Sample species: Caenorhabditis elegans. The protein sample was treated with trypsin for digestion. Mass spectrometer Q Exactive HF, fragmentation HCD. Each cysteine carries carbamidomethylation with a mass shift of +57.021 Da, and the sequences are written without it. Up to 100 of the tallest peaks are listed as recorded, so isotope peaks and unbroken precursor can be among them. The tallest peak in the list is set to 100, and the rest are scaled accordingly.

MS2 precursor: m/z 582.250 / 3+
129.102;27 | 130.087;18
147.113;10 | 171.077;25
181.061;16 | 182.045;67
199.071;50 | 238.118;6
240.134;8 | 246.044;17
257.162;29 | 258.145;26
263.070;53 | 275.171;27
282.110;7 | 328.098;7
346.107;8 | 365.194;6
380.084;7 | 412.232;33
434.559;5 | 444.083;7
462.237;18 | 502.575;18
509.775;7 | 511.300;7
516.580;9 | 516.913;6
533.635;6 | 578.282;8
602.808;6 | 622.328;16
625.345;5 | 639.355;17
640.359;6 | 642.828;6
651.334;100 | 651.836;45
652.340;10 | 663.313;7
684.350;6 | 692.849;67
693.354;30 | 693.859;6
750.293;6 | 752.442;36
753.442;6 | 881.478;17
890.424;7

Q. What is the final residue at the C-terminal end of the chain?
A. K = lysine.

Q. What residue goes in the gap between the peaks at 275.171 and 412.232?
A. Observed 137.061, residue mass 137.059, matched to histidine (H).

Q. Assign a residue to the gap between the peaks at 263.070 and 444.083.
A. That is a gap of 181.013, so it matches threonine (T) with phosphorylation (residue mass 181.014).

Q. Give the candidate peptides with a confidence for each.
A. DM(ox)T(ph)PGEHELQVHQK, 99%

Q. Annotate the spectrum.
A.
y11²⁺	651.334
y12-H3PO4²⁺	692.849
b2	263.070
b2-CH4SO	199.071
y11²⁺+i	651.836
y6	752.442
y3	412.232
y12-H3PO4²⁺+i	693.354
y2-H2O	257.162
y2	275.171
y1-H2O	129.102
y2-NH3	258.145
y1-NH3	130.087
y5	639.355
y7	881.478
y5-NH3	622.328
y11²⁺+2i	652.340
y1	147.113
b3-H3PO4	346.107
b3	444.083
y8²⁺	509.775
y4	511.300
b3-CH4SO	380.084
internal-PGEHEL	663.313
y12-H3PO4²⁺+2i	693.859
internal-QVH	365.194
y10²⁺	602.808
y6+i	753.442
y5+i	640.359
y11³⁺	434.559